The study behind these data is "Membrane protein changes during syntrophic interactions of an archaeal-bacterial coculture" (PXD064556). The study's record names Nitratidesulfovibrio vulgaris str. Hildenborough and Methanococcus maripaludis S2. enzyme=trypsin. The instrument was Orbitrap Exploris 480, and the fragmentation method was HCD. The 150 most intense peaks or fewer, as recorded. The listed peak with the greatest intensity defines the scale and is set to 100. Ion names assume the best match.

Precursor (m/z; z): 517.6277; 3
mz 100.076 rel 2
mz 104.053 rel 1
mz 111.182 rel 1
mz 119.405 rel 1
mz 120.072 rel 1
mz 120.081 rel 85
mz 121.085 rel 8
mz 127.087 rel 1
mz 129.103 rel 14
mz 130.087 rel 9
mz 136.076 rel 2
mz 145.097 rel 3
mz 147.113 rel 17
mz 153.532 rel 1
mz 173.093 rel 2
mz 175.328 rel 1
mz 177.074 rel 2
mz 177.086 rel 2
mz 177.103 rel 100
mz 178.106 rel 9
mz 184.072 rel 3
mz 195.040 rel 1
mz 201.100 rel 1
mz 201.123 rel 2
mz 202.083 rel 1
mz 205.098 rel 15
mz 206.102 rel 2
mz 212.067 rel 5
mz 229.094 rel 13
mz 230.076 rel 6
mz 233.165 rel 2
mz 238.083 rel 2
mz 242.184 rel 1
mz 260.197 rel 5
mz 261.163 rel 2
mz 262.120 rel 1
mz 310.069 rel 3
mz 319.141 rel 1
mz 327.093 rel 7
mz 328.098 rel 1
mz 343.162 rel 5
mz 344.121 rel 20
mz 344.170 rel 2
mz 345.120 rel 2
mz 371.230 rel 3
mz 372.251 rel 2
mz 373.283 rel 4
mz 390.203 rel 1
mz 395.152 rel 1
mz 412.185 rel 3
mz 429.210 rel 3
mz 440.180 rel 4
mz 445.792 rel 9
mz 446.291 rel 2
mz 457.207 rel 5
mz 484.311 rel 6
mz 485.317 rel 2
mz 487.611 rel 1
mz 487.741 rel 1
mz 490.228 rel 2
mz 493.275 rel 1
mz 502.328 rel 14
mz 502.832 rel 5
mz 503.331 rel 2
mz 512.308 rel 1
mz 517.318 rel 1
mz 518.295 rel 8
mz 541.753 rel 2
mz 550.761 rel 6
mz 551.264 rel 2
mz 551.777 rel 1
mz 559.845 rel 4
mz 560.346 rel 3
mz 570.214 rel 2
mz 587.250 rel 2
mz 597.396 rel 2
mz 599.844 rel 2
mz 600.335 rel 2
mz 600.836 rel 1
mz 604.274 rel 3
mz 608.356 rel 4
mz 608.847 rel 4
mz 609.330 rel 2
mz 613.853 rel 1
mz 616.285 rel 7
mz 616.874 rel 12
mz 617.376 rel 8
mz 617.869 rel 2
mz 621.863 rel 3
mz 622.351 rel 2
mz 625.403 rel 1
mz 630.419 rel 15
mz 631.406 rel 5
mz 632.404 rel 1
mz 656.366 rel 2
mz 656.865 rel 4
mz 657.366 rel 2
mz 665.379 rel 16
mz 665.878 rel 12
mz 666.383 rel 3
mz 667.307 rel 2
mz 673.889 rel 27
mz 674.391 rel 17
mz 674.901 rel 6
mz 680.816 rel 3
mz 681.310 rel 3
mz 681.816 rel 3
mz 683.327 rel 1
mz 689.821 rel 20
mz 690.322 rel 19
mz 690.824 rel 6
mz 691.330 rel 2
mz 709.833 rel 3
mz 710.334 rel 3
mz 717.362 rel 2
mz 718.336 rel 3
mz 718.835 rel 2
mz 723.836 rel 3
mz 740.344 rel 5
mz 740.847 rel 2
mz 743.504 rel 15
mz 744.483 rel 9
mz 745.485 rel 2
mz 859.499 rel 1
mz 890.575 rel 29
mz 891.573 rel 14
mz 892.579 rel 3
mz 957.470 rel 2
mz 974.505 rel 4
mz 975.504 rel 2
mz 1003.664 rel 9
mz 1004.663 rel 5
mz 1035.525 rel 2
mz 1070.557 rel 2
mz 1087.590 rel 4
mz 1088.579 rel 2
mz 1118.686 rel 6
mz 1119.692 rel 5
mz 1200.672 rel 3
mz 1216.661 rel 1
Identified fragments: a2 at 177.103, imm. F at 120.081, y7 at 890.575, y11++ at 673.889, internal NND at 344.121, y11++ isotope at 674.391, y1 at 147.113, y11-NH3++ at 665.379, y6 at 743.504, y5 at 630.419, b2 at 205.098, y4 at 502.328, y1-H2O at 129.103, y7 isotope at 891.573, internal NN at 229.094, y10++ at 616.874, y11-NH3++ isotope at 665.878, y1-NH3 at 130.087, y8 at 1003.664, a2 isotope at 178.106, y7++ at 445.792, internal FIKE at 518.295, imm. F isotope at 121.085, y10++ isotope at 617.376, internal ND at 230.076, y9 at 1118.686, y4-H2O at 484.311, y2 at 260.197, y8 isotope at 1004.663, internal NNDI at 457.207, internal NDI at 343.162, y9 isotope at 1119.692, y9++ at 559.845, y10-NH3++ at 608.356, y3 at 373.283, internal IKE at 371.230, y7 2nd isotope at 892.579, y11-NH3++ 2nd isotope at 666.383, y9++ isotope at 560.346, y7++ isotope at 446.291, y4 isotope at 503.331, b2 isotope at 206.102, y4-H2O isotope at 485.317, internal NDIF at 490.228, y6++ at 372.251, b3 at 319.141, internal FN at 262.120, internal NN-CO at 201.100, internal ND-CO at 202.083
Best match: GFNNDIFIKELIK - 0.99
Modifications: none; Formula: C73H115N17O20; Calculated mass: 1549.8504 Da; Explained intensity: 69%; Backbone bonds with an ion: 11 of 12; Source protein: ADP-ribosylglycohydrolase (DraG) homolog (MMP0622, Q6LZK5); Taxon: Methanococcus maripaludis; Order not fixed by the main ion series: G1-F2